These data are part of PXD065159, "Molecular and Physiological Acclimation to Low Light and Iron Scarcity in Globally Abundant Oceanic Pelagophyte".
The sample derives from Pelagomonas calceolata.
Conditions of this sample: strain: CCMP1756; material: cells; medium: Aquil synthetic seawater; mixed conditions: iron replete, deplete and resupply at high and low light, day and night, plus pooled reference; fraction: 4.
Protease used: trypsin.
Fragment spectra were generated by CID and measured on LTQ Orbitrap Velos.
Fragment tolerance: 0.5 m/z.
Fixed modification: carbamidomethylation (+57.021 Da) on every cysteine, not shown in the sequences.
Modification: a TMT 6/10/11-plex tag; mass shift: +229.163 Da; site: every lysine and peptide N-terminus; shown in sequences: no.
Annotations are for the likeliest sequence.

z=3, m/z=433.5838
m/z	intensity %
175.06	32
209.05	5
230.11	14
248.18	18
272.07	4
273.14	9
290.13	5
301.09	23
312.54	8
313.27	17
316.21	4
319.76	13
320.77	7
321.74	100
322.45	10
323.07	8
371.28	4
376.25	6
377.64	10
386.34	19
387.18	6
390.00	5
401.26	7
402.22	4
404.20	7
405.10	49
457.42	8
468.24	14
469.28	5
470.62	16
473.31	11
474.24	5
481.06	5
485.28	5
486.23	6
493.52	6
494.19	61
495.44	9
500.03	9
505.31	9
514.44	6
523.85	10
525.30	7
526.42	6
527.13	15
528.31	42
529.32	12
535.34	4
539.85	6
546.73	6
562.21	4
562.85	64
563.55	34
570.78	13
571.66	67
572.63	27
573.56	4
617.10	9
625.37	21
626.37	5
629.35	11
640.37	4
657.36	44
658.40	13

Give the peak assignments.
175.06 y1 +R
290.13 y2 +D
321.74 y5²⁺ +PVR
500.03 y8²⁺ +LNE
301.09 b1 +A
528.31 b3 +LN
657.36 b4 +E
505.31 b7²⁺ +PVR
562.85 b8²⁺ +D
272.07 y2-H2O
386.34 y6²⁺ or a2
529.32 b3 iso1
658.40 b4 iso1

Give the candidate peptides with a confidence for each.
ALNEPVRDR - very strong

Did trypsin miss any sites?
The sequence shows 1: after R7.